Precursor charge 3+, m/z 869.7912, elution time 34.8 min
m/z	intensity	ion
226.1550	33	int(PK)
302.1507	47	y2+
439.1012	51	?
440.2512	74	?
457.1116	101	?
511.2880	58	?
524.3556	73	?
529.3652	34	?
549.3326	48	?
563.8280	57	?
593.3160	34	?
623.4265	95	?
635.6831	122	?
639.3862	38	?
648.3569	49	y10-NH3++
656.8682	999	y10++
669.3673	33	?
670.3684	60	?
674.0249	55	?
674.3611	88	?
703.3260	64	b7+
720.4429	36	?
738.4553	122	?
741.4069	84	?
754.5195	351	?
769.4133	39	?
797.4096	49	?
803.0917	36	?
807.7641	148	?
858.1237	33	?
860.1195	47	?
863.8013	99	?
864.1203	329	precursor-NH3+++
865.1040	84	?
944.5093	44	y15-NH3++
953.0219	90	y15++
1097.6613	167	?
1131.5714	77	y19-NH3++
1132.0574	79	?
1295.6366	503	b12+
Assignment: SLKGSDDIRAHDSPKIRSWRPW
Assignment confidence: about even, 60%

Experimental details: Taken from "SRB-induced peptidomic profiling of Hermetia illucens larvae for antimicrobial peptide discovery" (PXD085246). Material from Hermetia illucens was analysed. The study looks for antimicrobial peptides that black soldier fly larvae make when challenged with the sulfate-reducing bacterium Desulfovibrio vulgaris. Fifth-instar larvae injected with D. vulgaris were compared with untreated control larvae by peptidomics, and upregulated peptides were screened as antimicrobial candidates. Sample conditions: material: whole larvae; time: fifth-instar larvae, 24 h after challenge; treatment: untreated control; extract: 8 M urea lysate, ultrafiltration filtrate (peptides). Note that the peptides were measured with no protease digestion. The measurements used Q Exactive HF-X as the mass spectrometer and HCD for fragmentation.